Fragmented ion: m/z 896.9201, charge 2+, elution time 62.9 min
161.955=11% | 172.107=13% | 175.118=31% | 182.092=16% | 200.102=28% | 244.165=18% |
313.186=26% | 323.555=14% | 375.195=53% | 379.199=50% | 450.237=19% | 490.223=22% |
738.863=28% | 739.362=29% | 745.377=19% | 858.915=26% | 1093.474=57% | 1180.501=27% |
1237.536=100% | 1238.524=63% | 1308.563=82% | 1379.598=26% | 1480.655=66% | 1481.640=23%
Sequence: QAITAAGSGC[+57.0215]MAAIDAER (confidence 99%)
Mods: carbamidomethylation on C10; Elemental formula: C71H121N23O27S2; Matched intensity: 70%; Cleavages seen: 11 of 17; Observed mass: 1791.826 Da
Fragment annotation:
161.955=11% = unassigned | 172.107=13% = a2 | 175.118=31% = y1 | 182.092=16% = b2-H2O | 200.102=28% = b2 | 244.165=18% = unassigned |
313.186=26% = b3 | 323.555=14% = unassigned | 375.195=53% = y3 | 379.199=50% = unassigned | 450.237=19% = unassigned | 490.223=22% = y4 |
738.863=28% = unassigned | 739.362=29% = b9-H2O | 745.377=19% = y7 | 858.915=26% = unassigned | 1093.474=57% = y10 | 1180.501=27% = y11 |
1237.536=100% = y12 | 1238.524=63% = unassigned | 1308.563=82% = y13 | 1379.598=26% = y14 | 1480.655=66% = y15 | 1481.640=23% = unassigned

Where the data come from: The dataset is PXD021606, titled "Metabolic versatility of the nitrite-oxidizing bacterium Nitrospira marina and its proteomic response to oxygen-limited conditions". Sample origin: Nitrospira marina Nb-295. Digested with trypsin. Instrument = Q Exactive.